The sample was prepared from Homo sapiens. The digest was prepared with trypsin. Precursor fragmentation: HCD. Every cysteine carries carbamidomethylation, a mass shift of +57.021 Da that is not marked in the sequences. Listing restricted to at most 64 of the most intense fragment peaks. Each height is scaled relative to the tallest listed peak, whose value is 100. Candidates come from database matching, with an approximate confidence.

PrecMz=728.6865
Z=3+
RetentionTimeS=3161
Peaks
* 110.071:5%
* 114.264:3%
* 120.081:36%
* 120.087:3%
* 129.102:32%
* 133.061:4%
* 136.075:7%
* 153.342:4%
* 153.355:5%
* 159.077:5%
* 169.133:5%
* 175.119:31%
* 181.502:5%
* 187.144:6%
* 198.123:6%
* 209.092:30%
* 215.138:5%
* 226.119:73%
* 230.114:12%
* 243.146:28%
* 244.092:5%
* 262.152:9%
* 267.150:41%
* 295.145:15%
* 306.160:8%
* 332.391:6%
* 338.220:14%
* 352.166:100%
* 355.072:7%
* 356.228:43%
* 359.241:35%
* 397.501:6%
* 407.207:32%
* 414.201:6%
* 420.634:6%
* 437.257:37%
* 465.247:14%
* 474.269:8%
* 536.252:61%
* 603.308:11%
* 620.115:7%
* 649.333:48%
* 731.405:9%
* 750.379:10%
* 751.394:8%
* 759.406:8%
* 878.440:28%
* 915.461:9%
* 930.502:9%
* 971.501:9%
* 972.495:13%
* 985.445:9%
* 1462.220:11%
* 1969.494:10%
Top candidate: FFGLPQTGDLDQNTIETMR with an M+1 precursor (0.90)
Modifications: none
Molecular formula: C95H147N25O32S
Calculated monoisotopic mass: 2182.0365 Da
Share of listed intensity explained: 57%
Cleavages seen: 9 of 18
From protein: 72 kDa type IV collagenase (MMP2, P08253)
Organism: Homo sapiens
Observed mass: 2183.038 Da (M+1 peak)
Order taken from the database: P5-N13
Annotated peaks:
- imm(F), 120.081
- int. TG, 159.077
- y1, 175.119
- int. TI-28, 187.144
- int. PQ-28, 198.123
- int. TI, 215.138
- int. PQ, 226.119
- int. QT, 230.114
- int. DQ, 244.092
- a2, 267.150
- b2, 295.145
- y2, 306.160
- b3, 352.166
- y3, 407.207
- a4, 437.257
- b4, 465.247
- y4, 536.252
- y5, 649.333
- y6, 750.379